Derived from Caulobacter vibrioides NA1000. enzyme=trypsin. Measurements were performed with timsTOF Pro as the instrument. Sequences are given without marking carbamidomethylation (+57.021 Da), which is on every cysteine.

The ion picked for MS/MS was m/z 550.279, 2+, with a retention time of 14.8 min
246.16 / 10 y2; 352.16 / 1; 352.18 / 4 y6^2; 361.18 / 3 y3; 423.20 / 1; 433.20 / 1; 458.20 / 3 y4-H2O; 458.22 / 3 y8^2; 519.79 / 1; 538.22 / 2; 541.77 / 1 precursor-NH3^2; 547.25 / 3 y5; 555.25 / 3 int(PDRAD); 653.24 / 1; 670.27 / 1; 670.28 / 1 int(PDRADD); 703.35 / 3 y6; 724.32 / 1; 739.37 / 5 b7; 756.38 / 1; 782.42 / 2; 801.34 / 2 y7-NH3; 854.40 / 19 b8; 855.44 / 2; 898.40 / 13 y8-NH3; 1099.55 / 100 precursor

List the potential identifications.
- ALPDRADDAR	0.99

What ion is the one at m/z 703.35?
m/z 703.35 is identified as y6, representing the last 6 residues (RADDAR), charge 1+.

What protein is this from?
N-acyl-D-glucosamine 2-epimerase (CCNA_03732, A0A0H3CCZ1), residues 133 to 142.

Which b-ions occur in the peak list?
b7 and b8.

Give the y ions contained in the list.
y2, y3, y5, y6 and y8.